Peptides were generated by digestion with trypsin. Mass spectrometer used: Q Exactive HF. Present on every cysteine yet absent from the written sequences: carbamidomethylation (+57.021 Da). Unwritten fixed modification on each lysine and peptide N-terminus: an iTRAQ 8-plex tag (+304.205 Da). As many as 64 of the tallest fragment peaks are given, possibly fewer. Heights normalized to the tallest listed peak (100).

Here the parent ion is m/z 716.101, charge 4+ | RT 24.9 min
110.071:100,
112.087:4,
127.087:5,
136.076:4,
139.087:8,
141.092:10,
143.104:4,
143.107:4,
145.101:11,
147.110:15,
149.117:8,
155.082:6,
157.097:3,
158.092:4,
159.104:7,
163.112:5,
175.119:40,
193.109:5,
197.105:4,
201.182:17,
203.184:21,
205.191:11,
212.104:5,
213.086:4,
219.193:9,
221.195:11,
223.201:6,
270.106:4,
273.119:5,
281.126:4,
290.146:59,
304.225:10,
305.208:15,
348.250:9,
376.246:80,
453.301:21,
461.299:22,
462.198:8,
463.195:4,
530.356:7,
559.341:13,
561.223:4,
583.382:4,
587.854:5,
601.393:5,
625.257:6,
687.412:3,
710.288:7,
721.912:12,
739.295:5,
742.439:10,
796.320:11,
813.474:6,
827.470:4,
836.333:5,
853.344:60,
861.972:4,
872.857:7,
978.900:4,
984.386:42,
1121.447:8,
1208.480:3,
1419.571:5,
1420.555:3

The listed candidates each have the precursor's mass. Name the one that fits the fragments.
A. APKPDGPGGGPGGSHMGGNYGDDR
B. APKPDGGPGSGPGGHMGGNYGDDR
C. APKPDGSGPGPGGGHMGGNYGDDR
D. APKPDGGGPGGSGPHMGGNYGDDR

Selected: A, APKPDGPGGGPGGSHMGGNYGDDR. Looking at matched b and y ions, we get 21 for A, 16 for B, 16 for C and 19 for D.

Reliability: near certain
Marked peaks:
immonium H 110.071
immonium R-NH3 112.087
internal GP-CO 127.087
immonium Y 136.076
internal GP 155.082
y1-NH3 158.092
y1 175.119
internal GPG 212.104
internal PD 213.086
internal PDG 270.106
y2-NH3 273.119
y2 290.146
a1 348.250
b1 376.246
b3^2 453.301
y4 462.198
internal PK 530.356
b5^2 559.341
y10^2 561.223
b6^2 587.854
y5 625.257
y14^2 710.288
b10^2 721.912
y6 739.295
internal PKPD 742.439
y7 796.320
b13^2 827.470
y8 853.344
b14-H2O^2 861.972
y19^2 872.857
y21^2 978.900
y9 984.386
y10 1121.447
y11 1208.480
y14 1419.571